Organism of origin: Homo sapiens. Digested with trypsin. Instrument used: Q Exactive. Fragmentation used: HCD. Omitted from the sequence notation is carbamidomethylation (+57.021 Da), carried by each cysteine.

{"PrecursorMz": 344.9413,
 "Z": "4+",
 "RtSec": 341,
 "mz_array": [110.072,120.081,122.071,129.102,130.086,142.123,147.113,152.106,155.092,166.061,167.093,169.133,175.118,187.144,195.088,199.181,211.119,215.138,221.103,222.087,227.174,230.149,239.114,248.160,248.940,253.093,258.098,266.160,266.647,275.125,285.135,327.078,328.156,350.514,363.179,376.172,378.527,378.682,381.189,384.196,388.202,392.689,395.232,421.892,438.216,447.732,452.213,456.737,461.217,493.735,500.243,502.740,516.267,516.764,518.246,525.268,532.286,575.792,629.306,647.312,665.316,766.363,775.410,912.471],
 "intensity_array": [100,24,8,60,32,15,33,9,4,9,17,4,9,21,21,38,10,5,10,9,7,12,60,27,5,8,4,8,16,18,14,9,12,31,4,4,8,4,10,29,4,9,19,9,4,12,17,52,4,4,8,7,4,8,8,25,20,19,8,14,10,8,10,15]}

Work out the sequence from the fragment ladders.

A precursor at m/z 344.9413 with charge 4+ means a neutral mass of 1375.736 Da.

From the C-terminus, the y series, with water plus one proton (19.018) as its origin:
y1 147.113: +128.095 = K
y2 248.160: +101.047 = T
y3 395.232: +147.072 = F
y4 532.286: +137.054 = H
y5 647.312: +115.026 = D
y6 775.410: +128.098 = K
y7 912.471: +137.061 = H
Whole peptide (MH+) minus the last y ion: 464.27 = an unresolved gap

What the steps support is [464.27 Da]HKDHFTK; they leave the rest open.

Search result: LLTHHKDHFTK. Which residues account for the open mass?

The gap of 464.27 is LLTH, calculated 464.275.
The whole peptide comes to 1375.736 Da, against 1375.736 measured.

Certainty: almost certain, 99%
Annotation: imm. H at 110.072; imm. F at 120.081; y1-H2O at 129.102; y1-NH3 at 130.086; y1 at 147.113; internal LT-CO at 187.144; a2 at 199.181; internal TH-CO at 211.119; internal LT at 215.138; internal TH-H2O at 221.103; b2 at 227.174; y2-H2O at 230.149; internal TH at 239.114; y2 at 248.160; internal DH at 253.093; internal HK at 266.160; y4²⁺ at 266.647; internal HH at 275.125; internal HF at 285.135; y8³⁺ at 350.514; internal THH at 376.172; internal HKD at 381.189; y9³⁺ at 384.196; y3 at 395.232; y10³⁺ at 421.892; y7-H2O²⁺ at 447.732; y7²⁺ at 456.737; y8-H2O²⁺ at 516.267; internal HHKD at 518.246; y8²⁺ at 525.268; y4 at 532.286; y9²⁺ at 575.792; y5-H2O at 629.306; y5 at 647.312; y6 at 775.410; y7 at 912.471